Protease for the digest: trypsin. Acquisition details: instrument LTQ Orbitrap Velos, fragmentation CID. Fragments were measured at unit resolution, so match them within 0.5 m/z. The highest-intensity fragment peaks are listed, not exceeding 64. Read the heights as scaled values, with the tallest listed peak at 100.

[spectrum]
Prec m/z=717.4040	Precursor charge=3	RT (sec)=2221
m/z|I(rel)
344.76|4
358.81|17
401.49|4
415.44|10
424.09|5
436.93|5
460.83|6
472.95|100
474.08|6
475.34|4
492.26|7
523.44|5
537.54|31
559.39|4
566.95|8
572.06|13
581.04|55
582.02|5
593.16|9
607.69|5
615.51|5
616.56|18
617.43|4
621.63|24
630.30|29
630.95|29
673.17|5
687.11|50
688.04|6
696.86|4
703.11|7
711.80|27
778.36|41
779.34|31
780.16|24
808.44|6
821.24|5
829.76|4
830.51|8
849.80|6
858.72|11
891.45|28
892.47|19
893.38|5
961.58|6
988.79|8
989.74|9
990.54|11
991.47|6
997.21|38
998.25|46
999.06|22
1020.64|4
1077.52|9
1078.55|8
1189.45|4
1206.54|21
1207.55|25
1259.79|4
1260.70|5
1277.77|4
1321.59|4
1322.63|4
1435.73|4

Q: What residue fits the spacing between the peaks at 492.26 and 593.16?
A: Gap of 100.90 observed, consistent with residue mass 101.05 for threonine (T).

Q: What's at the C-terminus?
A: R, arginine.

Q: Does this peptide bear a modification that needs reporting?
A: Yes, the following: a TMT 6/10/11-plex tag on the N-terminus and a TMT 6/10/11-plex tag on K1.

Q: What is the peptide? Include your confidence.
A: [TMT6plex]-K[TMT6plex]ELDESVLGQTGPYR
P(correct): 0.99

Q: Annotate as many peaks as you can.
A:
- 492.26: y4
- 593.16: y5
- 778.36: y7
- 891.45: y8
- 990.54: y9
- 1077.52: y10
- 1206.54: y11
- 1321.59: y12
- 358.81: b2(2+)
- 415.44: b3(2+)
- 472.95: b4(2+)
- 537.54: b5(2+)
- 581.04: b6(2+)
- 1259.79: b7
- 630.30: b7(2+)
- 687.11: b8(2+)
- 858.72: b12(2+)
- 988.79: b14(2+)
- 621.63: b7-H2O(2+)
- 559.39: a1
- 892.47: y8 isotope
- 991.47: y9 isotope
- 1078.55: y10 isotope

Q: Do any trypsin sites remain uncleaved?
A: Cleavage did not occur after K1; the total is 1.

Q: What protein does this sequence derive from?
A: Mitochondrial import inner membrane translocase subunit TIM44 (Timm44, O35857), residues 188 to 202.

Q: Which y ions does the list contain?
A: y4, y5, y7, y8, y9, y10, y11 and y12.

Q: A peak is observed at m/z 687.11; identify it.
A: The ion b8(2+) accounts for m/z 687.11: the first 8 residues (KELDESVL), charge 2+.